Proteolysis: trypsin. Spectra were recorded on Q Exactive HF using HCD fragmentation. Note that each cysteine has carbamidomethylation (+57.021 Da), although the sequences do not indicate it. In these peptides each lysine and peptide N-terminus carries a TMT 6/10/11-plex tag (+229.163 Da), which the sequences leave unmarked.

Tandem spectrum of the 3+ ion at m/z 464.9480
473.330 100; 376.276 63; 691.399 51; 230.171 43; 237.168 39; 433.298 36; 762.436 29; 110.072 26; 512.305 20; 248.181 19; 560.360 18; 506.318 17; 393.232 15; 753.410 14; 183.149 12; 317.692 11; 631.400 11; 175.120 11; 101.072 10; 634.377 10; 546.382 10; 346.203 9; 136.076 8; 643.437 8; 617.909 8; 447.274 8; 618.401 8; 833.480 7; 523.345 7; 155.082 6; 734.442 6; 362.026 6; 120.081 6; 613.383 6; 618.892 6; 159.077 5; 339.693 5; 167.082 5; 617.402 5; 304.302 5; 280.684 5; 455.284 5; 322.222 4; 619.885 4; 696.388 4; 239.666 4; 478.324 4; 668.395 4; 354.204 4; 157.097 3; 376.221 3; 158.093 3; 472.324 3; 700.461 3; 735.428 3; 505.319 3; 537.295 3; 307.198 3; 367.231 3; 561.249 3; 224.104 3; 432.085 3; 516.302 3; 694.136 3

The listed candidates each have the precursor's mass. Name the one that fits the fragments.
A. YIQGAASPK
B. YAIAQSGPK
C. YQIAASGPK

Chosen: A (YIQGAASPK). Count the b and y ions that match: 12 for A, 4 for B and 5 for C.

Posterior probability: 99%
Fragment ions: 101.072: Imm-Q, 136.076: Imm-Y, 159.077: internal-AS, 230.171: tag ion, 237.168: y2 2+, 280.684: y3 2+, 307.198: y4-H2O 2+, 376.276: y1, 393.232: b1, 473.330: y2, 478.324: a2, 506.318: b2, 560.360: y3, 613.383: y4-H2O, 631.400: y4, 634.377: b3, 691.399: b4, 734.442: a5, 762.436: b5, 833.480: b6